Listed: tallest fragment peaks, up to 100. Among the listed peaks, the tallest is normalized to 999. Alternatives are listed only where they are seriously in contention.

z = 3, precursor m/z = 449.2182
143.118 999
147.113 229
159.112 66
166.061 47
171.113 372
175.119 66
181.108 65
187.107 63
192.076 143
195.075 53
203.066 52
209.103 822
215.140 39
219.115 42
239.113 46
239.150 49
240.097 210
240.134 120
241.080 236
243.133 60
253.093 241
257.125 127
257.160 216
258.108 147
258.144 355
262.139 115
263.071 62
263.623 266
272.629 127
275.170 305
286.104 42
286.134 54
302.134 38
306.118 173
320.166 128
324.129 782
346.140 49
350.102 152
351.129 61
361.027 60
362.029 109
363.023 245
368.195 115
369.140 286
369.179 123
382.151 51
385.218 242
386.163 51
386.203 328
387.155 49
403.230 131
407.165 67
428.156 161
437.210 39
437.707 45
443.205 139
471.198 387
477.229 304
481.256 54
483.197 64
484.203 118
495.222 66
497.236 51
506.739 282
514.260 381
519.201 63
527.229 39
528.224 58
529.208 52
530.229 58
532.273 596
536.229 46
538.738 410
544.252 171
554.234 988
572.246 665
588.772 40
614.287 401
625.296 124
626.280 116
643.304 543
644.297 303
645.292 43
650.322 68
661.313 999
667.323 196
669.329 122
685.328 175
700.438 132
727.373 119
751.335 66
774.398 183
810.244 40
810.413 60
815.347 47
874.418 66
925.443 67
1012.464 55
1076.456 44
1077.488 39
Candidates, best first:
  GLVSDM[Oxidation]IHGGTKD (98%)
Modified residues: oxidation on M6
Cleavages seen: 8 of 12
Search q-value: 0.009
Peak labels:
- a2, 143.118
- b2, 171.113
- y2, 262.139
- y8++, 437.707
- y5, 477.229
- y9++, 495.222
- y10-CH4SO++, 506.739
- y10-NH3++, 530.229
- y10++, 538.738
- y6, 614.287
- y7, 727.373
- y8-CH4SO, 810.413
- y10-CH4SO, 1012.464
Probable co-eluting peptide: AHDFTLEEQQK, charge 3, m/z 449.22; its peaks: y1 147.113, b2 209.103, y2 275.170, b3 324.129, y3 403.230, b4 471.198, y4 532.273, b5 572.246, y5 661.313, b6 685.328, y6 774.398

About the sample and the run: Sample details: organism: Bdellovibrio bacteriovorus; material: cells; extract: whole cell extract; method: Q Exactive, HCD, 120 min gradient. Protease for the digest: trypsin. The fragments were produced by HCD.